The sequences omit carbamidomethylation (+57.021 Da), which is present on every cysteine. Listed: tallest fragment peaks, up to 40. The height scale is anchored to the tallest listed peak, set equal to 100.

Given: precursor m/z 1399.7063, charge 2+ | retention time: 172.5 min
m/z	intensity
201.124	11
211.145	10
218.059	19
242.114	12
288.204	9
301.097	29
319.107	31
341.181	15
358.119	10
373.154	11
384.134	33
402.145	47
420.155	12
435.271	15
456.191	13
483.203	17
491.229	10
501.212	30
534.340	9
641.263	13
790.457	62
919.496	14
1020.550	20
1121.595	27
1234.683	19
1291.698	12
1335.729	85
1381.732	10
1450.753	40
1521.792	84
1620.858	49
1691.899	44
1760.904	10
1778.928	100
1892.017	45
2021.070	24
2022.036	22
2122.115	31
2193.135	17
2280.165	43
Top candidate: CGTTVSATEISAVADTLTTEGAQVFLR
Probability correct: 99%
Elemental formula: C118H196N32O44S
Error: +6.3 ppm
Intensity explained: 83%
Peak labels: 201.124 -> internal TV | 218.059 -> b2 | 288.204 -> y2 | 301.097 -> b3-H2O | 319.107 -> b3 | 402.145 -> b4-H2O | 420.155 -> b4 | 435.271 -> y3 | 501.212 -> b5-H2O | 534.340 -> y4 | 790.457 -> y7 | 919.496 -> y8 | 1020.550 -> y9 | 1121.595 -> y10 | 1234.683 -> y11 | 1335.729 -> y12 | 1450.753 -> y13 | 1521.792 -> y14 | 1620.858 -> y15 | 1691.899 -> y16 | 1760.904 -> y17-H2O | 1778.928 -> y17 | 1892.017 -> y18 | 2021.070 -> y19 | 2122.115 -> y20 | 2193.135 -> y21 | 2280.165 -> y22

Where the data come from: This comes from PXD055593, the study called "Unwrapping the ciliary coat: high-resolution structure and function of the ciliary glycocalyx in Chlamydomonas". Source species: Chlamydomonas reinhardtii. Cleavage enzyme: trypsin. Fragmentation by HCD; spectra measured on Q Exactive HF.